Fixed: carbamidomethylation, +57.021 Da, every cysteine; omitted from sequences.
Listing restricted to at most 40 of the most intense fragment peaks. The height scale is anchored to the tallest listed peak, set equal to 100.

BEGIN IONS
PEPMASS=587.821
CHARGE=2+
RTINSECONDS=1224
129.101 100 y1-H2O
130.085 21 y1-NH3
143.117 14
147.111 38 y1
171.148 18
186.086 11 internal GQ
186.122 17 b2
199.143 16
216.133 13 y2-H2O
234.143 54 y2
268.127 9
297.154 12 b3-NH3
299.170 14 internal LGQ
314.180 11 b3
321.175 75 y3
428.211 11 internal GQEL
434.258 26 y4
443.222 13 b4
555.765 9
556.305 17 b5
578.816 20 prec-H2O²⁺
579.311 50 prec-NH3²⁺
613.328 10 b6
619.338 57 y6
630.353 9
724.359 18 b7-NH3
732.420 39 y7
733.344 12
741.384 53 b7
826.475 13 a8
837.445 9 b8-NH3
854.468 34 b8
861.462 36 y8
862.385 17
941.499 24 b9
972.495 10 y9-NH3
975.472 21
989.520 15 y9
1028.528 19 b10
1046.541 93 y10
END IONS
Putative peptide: KGQELGQISSK, very high
PTMs: none | Monoisotopic mass: 1173.6354 Da | Matched intensity: 88% | Cleavages seen: 10 of 10 | Protein match: Transcriptional regulator, TetR family (Fjoh_4925, A5FA47) | Location: 141-151 | Protein's organism: Flavobacterium johnsoniae | Observed mass: 1173.627 Da

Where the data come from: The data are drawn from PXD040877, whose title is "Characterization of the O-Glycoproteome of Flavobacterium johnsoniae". The specimen is from Flavobacterium johnsoniae UW101. Recorded for this sample: strain: UW101; material: soluble fraction; extract: SDS-PAGE gel bands, trypsin digest. The peptides result from digestion with trypsin. Instrument | Orbitrap Fusion Lumos.